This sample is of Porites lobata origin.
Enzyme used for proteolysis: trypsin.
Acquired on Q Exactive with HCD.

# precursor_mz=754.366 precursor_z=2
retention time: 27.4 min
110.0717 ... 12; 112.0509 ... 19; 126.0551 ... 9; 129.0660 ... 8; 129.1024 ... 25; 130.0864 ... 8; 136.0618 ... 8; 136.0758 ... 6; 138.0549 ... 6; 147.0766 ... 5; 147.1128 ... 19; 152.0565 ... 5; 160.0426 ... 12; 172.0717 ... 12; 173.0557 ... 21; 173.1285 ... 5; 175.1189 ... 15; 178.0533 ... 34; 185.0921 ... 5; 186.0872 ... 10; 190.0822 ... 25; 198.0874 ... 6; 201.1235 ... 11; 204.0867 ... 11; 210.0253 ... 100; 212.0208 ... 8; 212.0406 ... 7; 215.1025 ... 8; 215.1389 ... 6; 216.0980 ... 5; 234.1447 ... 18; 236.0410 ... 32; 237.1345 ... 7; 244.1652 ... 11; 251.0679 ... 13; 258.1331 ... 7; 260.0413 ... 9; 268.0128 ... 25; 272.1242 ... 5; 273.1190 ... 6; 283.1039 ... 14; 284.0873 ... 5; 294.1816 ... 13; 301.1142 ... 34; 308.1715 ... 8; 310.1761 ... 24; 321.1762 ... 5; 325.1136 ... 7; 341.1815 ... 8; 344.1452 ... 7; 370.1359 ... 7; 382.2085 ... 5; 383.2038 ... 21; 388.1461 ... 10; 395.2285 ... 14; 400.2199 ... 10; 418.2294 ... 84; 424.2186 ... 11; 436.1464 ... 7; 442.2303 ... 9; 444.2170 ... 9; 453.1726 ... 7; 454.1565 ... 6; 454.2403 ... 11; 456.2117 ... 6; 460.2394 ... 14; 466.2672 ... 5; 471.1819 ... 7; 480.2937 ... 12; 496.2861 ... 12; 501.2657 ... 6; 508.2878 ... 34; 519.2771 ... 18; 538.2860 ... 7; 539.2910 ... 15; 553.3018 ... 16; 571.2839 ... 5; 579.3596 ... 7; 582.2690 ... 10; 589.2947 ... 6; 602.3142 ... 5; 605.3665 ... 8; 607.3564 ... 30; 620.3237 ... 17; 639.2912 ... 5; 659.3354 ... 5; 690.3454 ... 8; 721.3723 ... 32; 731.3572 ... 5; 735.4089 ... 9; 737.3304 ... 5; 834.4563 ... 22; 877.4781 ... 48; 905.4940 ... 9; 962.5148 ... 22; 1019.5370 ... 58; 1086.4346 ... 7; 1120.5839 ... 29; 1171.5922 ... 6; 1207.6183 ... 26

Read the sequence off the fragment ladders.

For precursor m/z 754.366 and charge 2+: neutral mass 1506.717 Da.

The y-ion series, read from the C-terminus, with a start of 19.018 (water plus a proton):
y1 147.1128: +128.0950 = K
y2 234.1447: +87.0319 = S
y3 321.1762: +87.0315 = S
y4 418.2294: +97.0532 = P
y5 519.2771: +101.0477 = T
y6 620.3237: +101.0466 = T
y7 721.3723: +101.0486 = T
y8 834.4563: +113.0840 = L/I
y9 905.4940: +71.0377 = A
y10 962.5148: +57.0208 = G
y11 1019.5370: +57.0222 = G
y12 1120.5839: +101.0469 = T
y13 1207.6183: +87.0344 = S
Step from the last y ion to MH+: 300.11 = a mass that would fit H + Y, or N + W

The b ions, taken from the N-terminus, build up from a proton (1.007):
b2 173.0557: +172.0484 = a mass that would fit D + G
b3 301.1142: +128.0585 = Q
b4 388.1461: +87.0319 = S

The steps fix [172.0484]QSTGGALTTTPSSK, where a mass stands for residues that they leave open. Each L may be isoleucine.

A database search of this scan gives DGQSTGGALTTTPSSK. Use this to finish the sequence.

The gap of 172.0484 is DG, calculated 172.048.
The whole peptide comes to 1506.716 Da, against 1506.717 measured.

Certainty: 99%
Labelled peaks: 147.1128: y1, 234.1447: y2, 321.1762: y3, 418.2294: y4, 519.2771: y5, 620.3237: y6, 721.3723: y7, 834.4563: y8, 905.4940: y9, 962.5148: y10, 1019.5370: y11, 1120.5839: y12, 1207.6183: y13, 173.0557: b2, 301.1142: b3, 388.1461: b4, 129.1024: y1-H2O, 130.0864: y1-NH3, 400.2199: y4-H2O, 501.2657: y5-H2O, 602.3142: y6-H2O, 659.3354: y14-H2O^2+, 283.1039: b3-H2O, 284.0873: b3-NH3, 370.1359: b4-H2O, 471.1819: b5-H2O, 273.1190: a3, 186.0872: int GGA, 198.0874: int TGG-H2O, 216.0980: int TGG, 272.1242: int PSS